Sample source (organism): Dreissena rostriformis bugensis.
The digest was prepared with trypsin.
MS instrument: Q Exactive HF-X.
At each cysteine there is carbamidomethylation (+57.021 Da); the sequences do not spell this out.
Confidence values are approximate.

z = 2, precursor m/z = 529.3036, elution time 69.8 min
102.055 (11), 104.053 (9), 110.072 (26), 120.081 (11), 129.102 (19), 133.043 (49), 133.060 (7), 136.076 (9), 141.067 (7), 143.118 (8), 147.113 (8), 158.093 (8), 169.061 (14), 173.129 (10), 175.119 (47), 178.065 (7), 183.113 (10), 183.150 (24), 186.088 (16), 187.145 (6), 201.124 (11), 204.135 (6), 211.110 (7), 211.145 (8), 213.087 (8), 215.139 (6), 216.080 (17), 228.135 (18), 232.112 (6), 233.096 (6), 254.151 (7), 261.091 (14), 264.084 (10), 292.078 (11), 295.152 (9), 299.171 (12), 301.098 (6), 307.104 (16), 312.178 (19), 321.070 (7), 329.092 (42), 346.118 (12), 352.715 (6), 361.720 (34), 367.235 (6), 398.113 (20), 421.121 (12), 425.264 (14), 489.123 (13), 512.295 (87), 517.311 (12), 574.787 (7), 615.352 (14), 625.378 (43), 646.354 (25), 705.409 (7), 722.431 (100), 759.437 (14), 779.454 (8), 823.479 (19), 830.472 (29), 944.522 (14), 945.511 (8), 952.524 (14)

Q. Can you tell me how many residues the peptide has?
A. Residues: 9.

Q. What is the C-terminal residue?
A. R, that is, arginine.

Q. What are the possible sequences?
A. INALEQTLR - 99%

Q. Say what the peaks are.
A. Imm-E (102.055), y1-NH3 (158.093), y1 (175.119), b2-NH3 (211.110), b2 (228.135), b3 (299.171), y4 (517.311), y5 (646.354), y6 (759.437), y7 (830.472), y8 (944.522)

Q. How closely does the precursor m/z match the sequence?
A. The error is -0.1 ppm, given a calculated m/z of 529.3037.

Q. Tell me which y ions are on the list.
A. y1, y4, y5, y6, y7 and y8.